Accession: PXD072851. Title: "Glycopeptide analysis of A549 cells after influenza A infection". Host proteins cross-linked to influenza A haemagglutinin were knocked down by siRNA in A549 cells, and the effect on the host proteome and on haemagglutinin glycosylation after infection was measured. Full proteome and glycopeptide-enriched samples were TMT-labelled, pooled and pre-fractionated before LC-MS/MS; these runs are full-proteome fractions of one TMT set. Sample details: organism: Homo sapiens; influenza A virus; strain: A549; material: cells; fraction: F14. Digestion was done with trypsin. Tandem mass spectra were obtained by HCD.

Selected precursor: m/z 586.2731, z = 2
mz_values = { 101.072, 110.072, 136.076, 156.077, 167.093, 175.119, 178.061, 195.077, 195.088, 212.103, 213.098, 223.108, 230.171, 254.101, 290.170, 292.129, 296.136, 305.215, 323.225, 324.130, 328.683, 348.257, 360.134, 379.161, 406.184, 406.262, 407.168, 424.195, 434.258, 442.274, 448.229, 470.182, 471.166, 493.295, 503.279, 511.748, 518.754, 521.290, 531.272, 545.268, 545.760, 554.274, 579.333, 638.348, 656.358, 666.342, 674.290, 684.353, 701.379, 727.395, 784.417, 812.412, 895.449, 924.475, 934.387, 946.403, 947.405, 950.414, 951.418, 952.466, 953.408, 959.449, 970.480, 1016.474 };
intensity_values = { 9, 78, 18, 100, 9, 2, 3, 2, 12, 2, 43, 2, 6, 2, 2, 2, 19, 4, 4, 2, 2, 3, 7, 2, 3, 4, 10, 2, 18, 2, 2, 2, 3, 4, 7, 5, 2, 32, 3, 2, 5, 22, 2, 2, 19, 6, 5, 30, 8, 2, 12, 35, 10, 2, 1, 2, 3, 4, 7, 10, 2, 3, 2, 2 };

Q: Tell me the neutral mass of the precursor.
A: First m/z − 1.00728, then × 2: 1170.532 Da.

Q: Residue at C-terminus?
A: Histidine (H).

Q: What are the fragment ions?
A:
  156.077 y1 +H
  213.098 y2 +G
  360.134 y3 +M(ox)
  434.258 b1 +(tmtpro)-E
  521.290 b2 +S
  684.353 b3 +Y
  812.412 b4 +Q
  959.449 b5 +M(ox)
  1016.474 b6 +G
  195.088 y2-H2O
  296.136 y3-CH4SO
  424.195 y4-CH4SO
  470.182 y4-H2O
  471.166 y4-NH3
  674.290 y6-CH4SO
  503.279 b2-H2O
  666.342 b3-H2O
  895.449 b5-CH4SO
  952.466 b6-CH4SO
  406.262 a1
  493.295 a2
  656.358 a3
  784.417 a4
  554.274 parent-CH4SO²⁺
  292.129 int. YQ
  379.161 int. SYQ
  101.072 immonium Q
  110.072 immonium H
  136.076 immonium Y
  305.215 intact tag

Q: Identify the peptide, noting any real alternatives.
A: (tmtpro)-ESYQM(ox)GH [very strong, 99%]

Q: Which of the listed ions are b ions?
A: b1, b2, b3, b4, b5 and b6.

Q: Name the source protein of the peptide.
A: Disintegrin and metalloproteinase domain-containing protein 10 (ADAM10, O14672, Homo sapiens), residues 739 to 745.

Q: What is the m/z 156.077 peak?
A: m/z 156.077 is identified as y1, representing the last residue (H), charge 1+.